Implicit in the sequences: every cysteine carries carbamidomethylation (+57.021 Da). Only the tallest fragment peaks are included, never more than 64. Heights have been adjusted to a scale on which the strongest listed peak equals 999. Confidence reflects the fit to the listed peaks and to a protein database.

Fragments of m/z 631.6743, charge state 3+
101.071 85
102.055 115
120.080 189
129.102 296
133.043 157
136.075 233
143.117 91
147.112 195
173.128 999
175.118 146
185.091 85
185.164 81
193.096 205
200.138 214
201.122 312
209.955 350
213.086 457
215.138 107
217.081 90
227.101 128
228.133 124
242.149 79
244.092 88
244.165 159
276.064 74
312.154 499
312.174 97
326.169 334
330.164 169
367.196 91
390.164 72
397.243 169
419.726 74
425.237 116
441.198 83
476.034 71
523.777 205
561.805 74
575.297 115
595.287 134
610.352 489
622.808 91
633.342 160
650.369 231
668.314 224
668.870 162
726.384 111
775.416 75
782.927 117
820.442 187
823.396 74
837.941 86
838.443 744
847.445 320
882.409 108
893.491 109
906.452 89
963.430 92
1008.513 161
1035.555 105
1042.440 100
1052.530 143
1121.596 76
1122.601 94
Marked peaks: 175.118 y1 +R; 312.174 y2 +H; 650.369 y5 +PIQ; 893.491 y7 +DK; 1008.513 y8 +D; 1121.596 y9 +L; 201.122 b2 +TV; 330.164 b3 +E; 633.342 y5-NH3; 837.941 y14-H2O 2+; 312.154 b3-H2O; 425.237 b4-H2O; 173.128 a2; 101.071 imm. Q; 102.055 imm. E; 1122.601 y9 isotope
Sequence: TVELDTLLDDKPIQHR (prob. 99%)
Calculated monoisotopic mass: 1892.0003 Da | Precursor mass error: +0.4 ppm | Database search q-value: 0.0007 | Order taken from the database: T1-V2, L4-L7, D10-K11, P12-Q14

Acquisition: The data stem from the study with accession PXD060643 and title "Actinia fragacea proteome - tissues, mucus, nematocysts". Source species: Actinia fragacea. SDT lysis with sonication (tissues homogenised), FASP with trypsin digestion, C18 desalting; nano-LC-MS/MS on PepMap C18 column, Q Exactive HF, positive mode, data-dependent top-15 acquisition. The sample: extract: SDT buffer protein extract, trypsin digest. Enzymatic digestion was performed using trypsin. Which instrument? Q Exactive HF.